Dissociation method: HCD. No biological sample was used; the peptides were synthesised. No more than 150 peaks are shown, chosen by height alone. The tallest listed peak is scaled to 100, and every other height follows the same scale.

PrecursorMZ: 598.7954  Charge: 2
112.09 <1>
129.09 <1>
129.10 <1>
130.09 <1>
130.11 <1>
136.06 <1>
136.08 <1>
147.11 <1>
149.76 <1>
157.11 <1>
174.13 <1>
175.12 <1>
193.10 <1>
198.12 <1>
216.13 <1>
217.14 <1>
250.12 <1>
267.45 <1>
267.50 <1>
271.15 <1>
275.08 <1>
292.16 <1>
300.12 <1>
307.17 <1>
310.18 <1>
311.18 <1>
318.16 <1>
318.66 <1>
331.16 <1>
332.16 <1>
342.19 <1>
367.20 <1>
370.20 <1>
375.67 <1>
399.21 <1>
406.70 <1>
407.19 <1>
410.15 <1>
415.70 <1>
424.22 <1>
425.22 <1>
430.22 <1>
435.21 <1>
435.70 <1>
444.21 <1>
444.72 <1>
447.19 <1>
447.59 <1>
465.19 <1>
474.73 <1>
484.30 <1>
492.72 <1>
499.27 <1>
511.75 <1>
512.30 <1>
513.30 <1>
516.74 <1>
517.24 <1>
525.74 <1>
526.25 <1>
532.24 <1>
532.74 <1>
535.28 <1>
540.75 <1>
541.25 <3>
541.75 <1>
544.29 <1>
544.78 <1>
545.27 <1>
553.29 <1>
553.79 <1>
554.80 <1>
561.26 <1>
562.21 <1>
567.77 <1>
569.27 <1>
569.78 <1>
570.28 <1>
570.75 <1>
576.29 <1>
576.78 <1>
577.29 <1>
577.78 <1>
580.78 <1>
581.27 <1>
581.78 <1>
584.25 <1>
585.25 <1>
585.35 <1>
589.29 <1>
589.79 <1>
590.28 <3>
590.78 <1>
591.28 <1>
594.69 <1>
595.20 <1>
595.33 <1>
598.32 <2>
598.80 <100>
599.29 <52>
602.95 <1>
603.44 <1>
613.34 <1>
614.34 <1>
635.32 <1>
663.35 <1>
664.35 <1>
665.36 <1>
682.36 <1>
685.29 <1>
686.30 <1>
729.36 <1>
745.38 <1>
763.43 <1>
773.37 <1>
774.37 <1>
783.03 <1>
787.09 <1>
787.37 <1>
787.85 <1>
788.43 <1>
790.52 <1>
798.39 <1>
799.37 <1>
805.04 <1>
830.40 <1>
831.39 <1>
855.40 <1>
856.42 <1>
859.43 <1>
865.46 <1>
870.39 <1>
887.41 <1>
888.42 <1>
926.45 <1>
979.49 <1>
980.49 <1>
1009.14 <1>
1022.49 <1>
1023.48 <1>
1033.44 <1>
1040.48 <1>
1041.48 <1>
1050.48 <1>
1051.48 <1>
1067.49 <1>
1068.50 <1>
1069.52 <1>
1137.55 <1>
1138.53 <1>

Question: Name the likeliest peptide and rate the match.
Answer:
#1 RNAGLTC(+57.02)GGYK: near certain

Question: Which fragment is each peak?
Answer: 147.11 [y1+], 310.18 [y2+], 367.20 [y3+], 424.22 [y4+], 584.25 [y5+], 685.29 [y6+], 798.39 [y7+], 855.40 [y8+], 926.45 [y9+], 1040.48 [y10+], 271.15 [b2+], 342.19 [b3+], 399.21 [b4+], 512.30 [b5+], 613.34 [b6+], 307.17 [b6++], 773.37 [b7+], 830.40 [b8+], 415.70 [b8++], 887.41 [b9+], 444.21 [b9++], 1050.48 [b10+], 525.74 [b10++], 129.10 [y1-H2O+], 130.09 [y1-NH3+], 292.16 [y2-H2O+], 407.19 [y4-NH3+], 1022.49 [y10-H2O+], 1023.48 [y10-NH3+], 511.75 [y10-H2O++], 595.33 [b6-H2O+], 406.70 [b8-H2O++], 870.39 [b9-NH3+], 435.21 [b9-H2O++], 1033.44 [b10-NH3+], 516.74 [b10-H2O++], 484.30 [a5+], 745.38 [a7+], 589.79 [p-H2O++], 590.28 [p-NH3++], 598.80 [p++], 275.08 [int. C(+57.02)GG], 112.09 [imm(R-NH3)], 136.08 [imm(Y)], 130.11 [y1-H2O+ 13C], 311.18 [y2+ 13C], 425.22 [y4+ 13C], 435.70 [b9-H2O++ 13C], 513.30 [b5+ 13C], 517.24 [b10-H2O++ 13C], 585.25 [y5+ 13C], 590.78 [p-NH3++ 13C], 591.28 [p-NH3++ 13C2], 599.29 [p++ 13C], 614.34 [b6+ 13C], 686.30 [y6+ 13C], 774.37 [b7+ 13C], 888.42 [b9+ 13C], 1041.48 [y10+ 13C], 1051.48 [b10+ 13C]